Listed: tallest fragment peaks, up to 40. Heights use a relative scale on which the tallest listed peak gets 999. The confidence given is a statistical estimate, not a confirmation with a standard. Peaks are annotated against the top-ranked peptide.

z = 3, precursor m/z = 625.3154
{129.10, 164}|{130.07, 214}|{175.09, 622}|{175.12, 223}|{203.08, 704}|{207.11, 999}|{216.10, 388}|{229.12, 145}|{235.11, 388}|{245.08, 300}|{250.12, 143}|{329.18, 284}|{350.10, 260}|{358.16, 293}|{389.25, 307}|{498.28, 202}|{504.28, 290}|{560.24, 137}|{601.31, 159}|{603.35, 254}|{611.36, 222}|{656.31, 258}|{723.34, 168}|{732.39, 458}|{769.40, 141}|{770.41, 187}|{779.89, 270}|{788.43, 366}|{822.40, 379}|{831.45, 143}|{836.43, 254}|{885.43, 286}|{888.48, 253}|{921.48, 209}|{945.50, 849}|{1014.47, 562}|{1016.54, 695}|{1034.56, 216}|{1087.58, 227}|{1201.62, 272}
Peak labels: 945.50: y9, 203.08: b2, 1016.54: y10, 175.09: a2, 732.39: y6, 389.25: y3, 245.08: internal DE, 358.16: internal IDE, 504.28: y4, 1201.62: y12, 779.89: y15²⁺, 603.35: y5, 836.43: y16²⁺, 888.48: y8, 1087.58: y11, 129.10: y1-H2O, 601.31: y12²⁺, 229.12: internal ID, 831.45: y7, 560.24: b5
Call: MAIDEINAAGGVEVDGK[Carbamidomethyl]K, favoured
Precursor neutral mass: 1872.924 Da

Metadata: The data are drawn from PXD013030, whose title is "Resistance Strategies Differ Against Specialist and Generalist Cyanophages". The sample: organism: Synechococcus; treatment: cyanophage infection. Proteins were cut into peptides with trypsin. Recorded with HCD fragmentation (instrument: Q Exactive).